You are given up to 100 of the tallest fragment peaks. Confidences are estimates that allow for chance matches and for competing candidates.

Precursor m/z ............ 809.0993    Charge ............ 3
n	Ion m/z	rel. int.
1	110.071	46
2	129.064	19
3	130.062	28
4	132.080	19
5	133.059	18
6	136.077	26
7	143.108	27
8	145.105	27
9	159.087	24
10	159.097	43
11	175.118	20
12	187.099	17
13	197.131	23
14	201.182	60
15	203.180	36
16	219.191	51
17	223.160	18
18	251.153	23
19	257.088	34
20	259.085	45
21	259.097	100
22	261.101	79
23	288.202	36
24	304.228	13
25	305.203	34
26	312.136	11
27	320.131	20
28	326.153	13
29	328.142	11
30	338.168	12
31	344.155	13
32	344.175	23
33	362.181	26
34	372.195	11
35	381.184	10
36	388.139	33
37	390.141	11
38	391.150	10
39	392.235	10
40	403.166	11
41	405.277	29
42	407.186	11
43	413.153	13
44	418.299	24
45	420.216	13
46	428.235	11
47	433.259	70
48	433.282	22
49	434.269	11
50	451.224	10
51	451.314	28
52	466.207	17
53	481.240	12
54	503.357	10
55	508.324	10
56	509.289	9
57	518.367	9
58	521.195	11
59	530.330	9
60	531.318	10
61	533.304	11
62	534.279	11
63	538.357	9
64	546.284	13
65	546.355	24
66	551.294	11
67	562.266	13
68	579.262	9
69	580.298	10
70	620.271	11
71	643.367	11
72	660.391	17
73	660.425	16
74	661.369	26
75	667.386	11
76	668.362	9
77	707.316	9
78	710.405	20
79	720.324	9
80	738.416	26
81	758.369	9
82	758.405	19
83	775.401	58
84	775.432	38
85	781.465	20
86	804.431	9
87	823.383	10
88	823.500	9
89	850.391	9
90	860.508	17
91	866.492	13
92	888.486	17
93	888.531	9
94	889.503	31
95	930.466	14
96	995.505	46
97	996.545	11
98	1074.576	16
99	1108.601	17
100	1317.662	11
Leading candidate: [iTRAQ8plex]-QLNDLWDQIEQAHLELR
Match confidence: confident, 98%
Mods: an iTRAQ 8-plex tag on the N-terminus
Theoretical neutral mass: 2424.2704 Da
Mass error: +2.3 ppm
Matched intensity: 17%
Bonds covered: 11 of 16
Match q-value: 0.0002
From protein: Cell division cycle 5-like protein (Cdc5l, O08837)
Residues: 734-750
Taxon: Rattus norvegicus
Observed mass: 2424.276 Da
Peak assignments: imm H (110.071), y1 (175.118), y2 (288.202), a1 (405.277), a2 (518.367), y4 (530.330), b2 (546.355), b3-NH3 (643.367), b3 (660.391), y5 (667.386), y6 (738.416), b4-NH3 (758.405), b4 (775.432), y7 (866.492), b6 (1074.576), y9 (1108.601), b8 (1317.662)

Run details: Source organism: Rattus norvegicus. Recorded for this sample: strain: Sprague-Dawley; material: whole brain tissue; time: 24 h after surgery; mixed groups: cecal ligation and puncture sepsis and sham surgery. Enzyme: trypsin. Analysis was carried out on TripleTOF 5600.